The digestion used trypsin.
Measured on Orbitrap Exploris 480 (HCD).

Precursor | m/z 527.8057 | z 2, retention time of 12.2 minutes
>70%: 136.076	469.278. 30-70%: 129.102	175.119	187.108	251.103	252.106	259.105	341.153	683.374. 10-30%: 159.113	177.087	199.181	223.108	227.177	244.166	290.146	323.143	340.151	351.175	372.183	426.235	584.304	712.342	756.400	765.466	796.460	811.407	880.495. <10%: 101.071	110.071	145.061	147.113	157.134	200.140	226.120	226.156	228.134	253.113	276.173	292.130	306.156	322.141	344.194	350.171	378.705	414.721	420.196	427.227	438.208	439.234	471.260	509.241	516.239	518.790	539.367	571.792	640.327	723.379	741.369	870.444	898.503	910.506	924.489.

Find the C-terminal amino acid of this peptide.
R (arginine).

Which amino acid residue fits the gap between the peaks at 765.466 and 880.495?
The gap comes to 115.029. The residue that fits is aspartate (D), residue mass 115.027.

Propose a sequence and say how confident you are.
LLVGRPEDR
Reliability: high, 98%

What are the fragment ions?
- y1, 175.119
- y2, 290.146
- y4, 516.239
- y7++, 414.721
- y8++, 471.260
- b2, 227.177
- b5, 539.367
- b7, 765.466
- b8, 880.495
- y6-NH3, 712.342
- y7-NH3, 811.407
- y8-NH3, 924.489
- a2, 199.181
- p-H2O++, 518.790
Likely co-fragmented peptide: SGNLVDPQPK (2+), giving b2 145.061, y1 147.113, y2 244.166, b3 259.105, y4 469.278, y5 584.304, y6 683.374, y7 796.460, y8 910.506